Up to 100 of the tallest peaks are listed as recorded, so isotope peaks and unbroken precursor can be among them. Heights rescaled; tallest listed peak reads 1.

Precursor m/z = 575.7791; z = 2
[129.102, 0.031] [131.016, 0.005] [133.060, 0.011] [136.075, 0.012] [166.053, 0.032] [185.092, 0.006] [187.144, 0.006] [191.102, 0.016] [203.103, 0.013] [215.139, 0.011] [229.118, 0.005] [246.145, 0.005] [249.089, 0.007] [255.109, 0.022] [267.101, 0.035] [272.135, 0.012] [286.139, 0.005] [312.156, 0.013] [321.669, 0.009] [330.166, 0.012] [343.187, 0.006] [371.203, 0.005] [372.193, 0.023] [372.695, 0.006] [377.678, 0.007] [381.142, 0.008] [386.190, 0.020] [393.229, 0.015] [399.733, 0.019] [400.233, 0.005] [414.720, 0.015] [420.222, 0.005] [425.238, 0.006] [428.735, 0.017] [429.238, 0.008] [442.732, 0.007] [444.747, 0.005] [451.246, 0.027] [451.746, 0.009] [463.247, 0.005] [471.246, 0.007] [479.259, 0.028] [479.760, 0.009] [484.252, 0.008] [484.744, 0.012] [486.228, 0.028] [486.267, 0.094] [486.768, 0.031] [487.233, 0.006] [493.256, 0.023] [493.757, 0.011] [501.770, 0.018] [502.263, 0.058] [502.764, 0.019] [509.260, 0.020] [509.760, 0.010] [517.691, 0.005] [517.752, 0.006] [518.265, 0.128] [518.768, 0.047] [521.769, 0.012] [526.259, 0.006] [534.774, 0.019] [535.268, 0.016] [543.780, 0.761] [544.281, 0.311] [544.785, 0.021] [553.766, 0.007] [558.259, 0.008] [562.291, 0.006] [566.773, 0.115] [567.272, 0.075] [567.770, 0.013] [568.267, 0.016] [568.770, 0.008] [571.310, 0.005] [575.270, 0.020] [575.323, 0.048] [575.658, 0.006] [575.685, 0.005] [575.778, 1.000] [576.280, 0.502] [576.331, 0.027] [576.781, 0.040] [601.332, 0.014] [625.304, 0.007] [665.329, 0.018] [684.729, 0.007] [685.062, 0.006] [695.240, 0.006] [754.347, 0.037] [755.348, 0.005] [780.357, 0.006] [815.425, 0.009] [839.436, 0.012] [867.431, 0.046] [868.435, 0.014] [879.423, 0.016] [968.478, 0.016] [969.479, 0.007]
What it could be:
1) DRVDREITM[+15.9949] 99%
Modifications: oxidation on M9; Formula: C45H79N15O18S; Theoretical neutral mass: 1149.5448 Da; Intensity explained: 84%; Species: Homo sapiens; Residues whose order the peaks leave open: none
Peak annotations: 166.05 [y1], 267.10 [y2], 665.33 [y5], 780.36 [y6], 879.42 [y7], 518.27 [y8++], 272.14 [b2], 371.20 [b3], 486.23 [b4], 321.67 [b5++], 386.19 [b6++], 442.73 [b7++], 493.26 [b8++], 203.10 [y2-CH4SO], 249.09 [y2-H2O], 601.33 [y5-CH4SO], 815.43 [y7-CH4SO], 486.27 [y8-CH4SO++], 509.26 [y8-H2O++], 255.11 [b2-NH3], 625.30 [b5-NH3], 754.35 [b6-NH3], 377.68 [b6-NH3++], 867.43 [b7-NH3], 968.48 [b8-NH3], 484.25 [b8-H2O++], 484.74 [b8-NH3++], 543.78 [prec-CH4SO++], 566.77 [prec-H2O++], 575.78 [prec++], 486.77 [y8-CH4SO++ isotope], 487.23 [b4 isotope], 493.76 [b8++ isotope], 509.76 [y8-H2O++ isotope], 518.77 [y8++ isotope], 544.28 [prec-CH4SO++ isotope], 544.79 [prec-CH4SO++ 2nd isotope], 567.27 [prec-H2O++ isotope], 567.77 [prec-H2O++ 2nd isotope], 568.27 [prec-H2O++ 3rd isotope], 576.28 [prec++ isotope], 576.78 [prec++ 2nd isotope], 755.35 [b6-NH3 isotope], 868.44 [b7-NH3 isotope], 969.48 [b8-NH3 isotope]

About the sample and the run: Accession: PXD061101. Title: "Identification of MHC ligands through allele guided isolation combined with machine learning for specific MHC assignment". The material is from Homo sapiens. Sample conditions: strain: LP-1; material: cell line MHC class I immunopeptides; extract: sequential acetonitrile elution (mix). Digestion: none; peptides measured without protease treatment. Peptides were fragmented with HCD and the spectra were recorded on Q Exactive.